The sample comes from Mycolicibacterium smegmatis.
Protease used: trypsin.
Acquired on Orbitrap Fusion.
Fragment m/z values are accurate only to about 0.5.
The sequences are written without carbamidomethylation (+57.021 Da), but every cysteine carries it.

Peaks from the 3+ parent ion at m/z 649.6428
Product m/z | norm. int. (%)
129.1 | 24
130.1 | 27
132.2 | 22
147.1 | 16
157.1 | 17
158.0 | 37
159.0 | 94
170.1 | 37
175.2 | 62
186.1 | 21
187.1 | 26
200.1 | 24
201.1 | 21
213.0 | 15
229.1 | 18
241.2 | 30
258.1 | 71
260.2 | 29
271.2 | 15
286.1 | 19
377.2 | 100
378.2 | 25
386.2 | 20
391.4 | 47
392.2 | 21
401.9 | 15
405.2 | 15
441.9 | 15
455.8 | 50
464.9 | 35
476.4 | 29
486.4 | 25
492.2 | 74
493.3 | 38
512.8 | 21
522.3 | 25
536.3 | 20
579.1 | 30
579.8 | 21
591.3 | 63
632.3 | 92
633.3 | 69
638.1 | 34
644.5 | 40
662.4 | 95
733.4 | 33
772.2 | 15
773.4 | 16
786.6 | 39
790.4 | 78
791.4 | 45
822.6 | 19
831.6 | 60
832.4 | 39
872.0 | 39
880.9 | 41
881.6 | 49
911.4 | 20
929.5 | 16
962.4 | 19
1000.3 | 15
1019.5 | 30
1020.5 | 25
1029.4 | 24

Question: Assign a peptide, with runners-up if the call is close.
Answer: WVGRGDKEGGDGAAVDAMR (prob. 99%)

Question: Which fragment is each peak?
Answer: 157.1 y1-H2O, 159.0 imm W, 175.2 y1, 258.1 a2, 286.1 b2, 377.2 y3, 378.2 y3 isotope, 464.9 b8++ or y14+++, 492.2 y4, 512.8 b10-H2O++, 579.1 b11++, 591.3 y5, 662.4 y6, 733.4 y7, 773.4 y8-NH3, 790.4 y8, 791.4 y8 isotope, 822.6 y17-H2O++, 831.6 y17++, 880.9 y18++, 911.4 b8-NH3, 962.4 y10, 1019.5 y11